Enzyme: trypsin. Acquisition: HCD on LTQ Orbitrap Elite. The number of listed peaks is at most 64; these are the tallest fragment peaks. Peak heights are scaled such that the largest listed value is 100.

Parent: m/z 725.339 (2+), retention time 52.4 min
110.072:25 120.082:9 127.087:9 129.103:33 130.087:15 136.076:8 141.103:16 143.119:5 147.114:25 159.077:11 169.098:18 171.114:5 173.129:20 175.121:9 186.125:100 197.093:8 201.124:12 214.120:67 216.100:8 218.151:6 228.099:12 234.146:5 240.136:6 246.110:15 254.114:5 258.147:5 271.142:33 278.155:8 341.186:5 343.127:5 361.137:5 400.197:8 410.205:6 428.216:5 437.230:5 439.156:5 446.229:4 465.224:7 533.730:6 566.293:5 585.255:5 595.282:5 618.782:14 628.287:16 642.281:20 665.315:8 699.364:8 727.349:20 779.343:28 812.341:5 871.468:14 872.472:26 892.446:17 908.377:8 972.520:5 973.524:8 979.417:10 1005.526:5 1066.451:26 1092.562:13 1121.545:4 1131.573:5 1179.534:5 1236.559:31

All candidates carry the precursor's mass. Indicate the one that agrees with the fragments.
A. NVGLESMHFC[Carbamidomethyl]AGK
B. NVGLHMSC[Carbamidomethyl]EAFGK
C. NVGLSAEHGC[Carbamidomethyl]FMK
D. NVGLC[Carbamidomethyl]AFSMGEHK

C

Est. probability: 0.99
Fragment ions: 110.072 is imm. H, 120.082 is imm. F, 129.103 is y1-H2O, 130.087 is y1-NH3, 143.119 is int. GL-CO, 147.114 is y1, 171.114 is int. GL, 173.129 is int. LS-CO, 186.125 is a2, 197.093 is b2-NH3, 201.124 is int. LS, 214.120 is b2, 240.136 is int. GLS-H2O, 254.114 is b3-NH3, 258.147 is int. GLS, 271.142 is b3, 278.155 is y2, 533.730 is y9²⁺, 585.255 is y4, 618.782 is y11²⁺, 642.281 is y5, 779.343 is y6, 908.377 is y7, 979.417 is y8, 1066.451 is y9, 1179.534 is y10, 1236.559 is y11
Probable co-eluting peptide: TGSISIINSSGEASK, 2+, precursor 725.88. Ions: 159.077 is b2, 234.146 is y2, 246.110 is b3, 446.229 is b5, 665.315 is y7, 892.446 is y9, 1005.526 is y10, 1092.562 is y11